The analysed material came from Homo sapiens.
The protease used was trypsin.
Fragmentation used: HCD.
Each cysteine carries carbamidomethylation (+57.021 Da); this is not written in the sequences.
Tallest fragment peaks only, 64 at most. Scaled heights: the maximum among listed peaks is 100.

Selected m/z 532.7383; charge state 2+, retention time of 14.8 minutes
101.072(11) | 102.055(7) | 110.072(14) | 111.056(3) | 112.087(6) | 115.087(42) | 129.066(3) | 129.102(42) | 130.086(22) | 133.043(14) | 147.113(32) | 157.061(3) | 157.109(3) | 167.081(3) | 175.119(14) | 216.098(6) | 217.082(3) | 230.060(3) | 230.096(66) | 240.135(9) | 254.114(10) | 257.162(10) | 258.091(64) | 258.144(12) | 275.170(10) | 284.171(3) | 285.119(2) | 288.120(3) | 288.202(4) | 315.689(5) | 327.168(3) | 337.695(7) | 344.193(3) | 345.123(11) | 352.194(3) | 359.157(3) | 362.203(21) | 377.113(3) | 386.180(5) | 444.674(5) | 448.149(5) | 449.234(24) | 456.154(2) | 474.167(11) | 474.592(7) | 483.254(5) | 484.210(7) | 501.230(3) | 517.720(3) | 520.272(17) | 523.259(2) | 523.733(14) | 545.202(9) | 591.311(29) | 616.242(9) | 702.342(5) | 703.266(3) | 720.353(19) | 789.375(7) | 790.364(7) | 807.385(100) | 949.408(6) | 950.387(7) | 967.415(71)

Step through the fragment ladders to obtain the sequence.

Precursor m/z 532.7383, charge 2+, neutral mass 1063.462 Da.

Beginning at water plus a proton (19.018), read the y ions from the C-terminus:
y1 147.113: +128.095 = K
y2 275.170: +128.057 = Q
y3 362.203: +87.033 = S
y4 449.234: +87.031 = S
y5 520.272: +71.038 = A
y6 591.311: +71.039 = A
y7 720.353: +129.042 = E
y8 807.385: +87.032 = S
y9 967.415: +160.030 = C(+57.02)
The gap from the last y ion to the whole peptide (MH+) is 97.05, which corresponds to P

Series: b; read from: N-terminus; start: a proton (1.007):
b2 258.091: +257.084 = a gap that fits C(+57.02) + P, or E + Q (order open)
b3 345.123: +87.032 = S
b4 474.167: +129.044 = E
b5 545.202: +71.035 = A
b6 616.242: +71.040 = A
b7 703.266: +87.024 = S
Mass difference, last b ion to MH+ minus H2O: 343.19 = an unresolved gap

The peptide that matches is PCSEAASSQK, with a calculated mass of 1063.460 Da.

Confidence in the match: 99%
Assignments: 101.072 -> imm(Q), 102.055 -> imm(E), 129.102 -> y1-H2O, 130.086 -> y1-NH3, 133.043 -> imm(C(cam)), 147.113 -> y1, 216.098 -> internal SQ, 217.082 -> internal SE, 230.096 -> a2, 257.162 -> y2-H2O, 258.091 -> b2, 258.144 -> y2-NH3, 275.170 -> y2, 288.120 -> internal SEA, 344.193 -> y3-H2O, 345.123 -> b3, 359.157 -> internal SEAA, 362.203 -> y3, 377.113 -> internal CSE, 448.149 -> internal CSEA, 449.234 -> y4, 456.154 -> b4-H2O, 474.167 -> b4, 484.210 -> y9++, 520.272 -> y5, 523.733 -> parent-H2O++, 545.202 -> b5, 591.311 -> y6, 616.242 -> b6, 702.342 -> y7-H2O, 703.266 -> b7, 720.353 -> y7, 789.375 -> y8-H2O, 790.364 -> y8-NH3, 807.385 -> y8, 949.408 -> y9-H2O, 950.387 -> y9-NH3, 967.415 -> y9